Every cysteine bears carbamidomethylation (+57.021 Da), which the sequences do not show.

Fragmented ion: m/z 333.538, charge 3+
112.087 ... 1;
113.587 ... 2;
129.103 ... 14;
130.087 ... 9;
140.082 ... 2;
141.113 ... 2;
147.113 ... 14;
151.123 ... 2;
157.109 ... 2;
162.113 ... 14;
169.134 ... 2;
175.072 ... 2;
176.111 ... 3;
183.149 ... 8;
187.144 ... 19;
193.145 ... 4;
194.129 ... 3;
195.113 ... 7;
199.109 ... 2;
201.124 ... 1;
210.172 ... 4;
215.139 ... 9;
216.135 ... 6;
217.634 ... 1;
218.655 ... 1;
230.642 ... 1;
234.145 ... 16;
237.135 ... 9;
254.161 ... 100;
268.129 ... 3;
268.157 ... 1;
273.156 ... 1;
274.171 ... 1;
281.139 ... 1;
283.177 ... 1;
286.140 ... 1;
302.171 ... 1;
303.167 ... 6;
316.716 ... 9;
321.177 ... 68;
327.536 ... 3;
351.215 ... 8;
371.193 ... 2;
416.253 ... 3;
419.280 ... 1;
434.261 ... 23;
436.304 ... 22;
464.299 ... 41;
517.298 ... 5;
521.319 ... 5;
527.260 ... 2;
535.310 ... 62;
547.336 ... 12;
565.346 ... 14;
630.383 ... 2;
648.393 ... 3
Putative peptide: RPPITISSK, very high
PTMs: none | Formula: C44H79N13O13 | Explained intensity: 86% | Backbone bonds with an ion: 7 of 8 | Neutral mass: 997.592 Da
Fragment ions: 147.11 = y1 +K, 234.15 = y2 +S, 321.18 = y3 +S, 434.26 = y4 +I, 217.63 = y4^2, 535.31 = y5 +T, 268.16 = y5^2, 648.39 = y6 +I, 254.16 = b2 +RP, 351.22 = b3 +P, 176.11 = b3^2, 464.30 = b4 +I, 565.35 = b5 +T, 283.18 = b5^2, 129.10 = y1-H2O, 130.09 = y1-NH3, 216.14 = y2-H2O, 303.17 = y3-H2O, 416.25 = y4-H2O, 517.30 = y5-H2O, 630.38 = y6-H2O, 237.14 = b2-NH3, 547.34 = b5-H2O, 274.17 = b5-H2O^2, 436.30 = a4, 327.54 = precursor-H2O^3, 175.07 = internal-SS, 187.14 = internal-IT-CO, 195.11 = internal-PP, 201.12 = internal-IS, 215.14 = internal-IT, 302.17 = internal-TIS, 112.09 = immonium R-NH3

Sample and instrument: Biological source: Homo sapiens. Spectra were acquired by HCD fragmentation.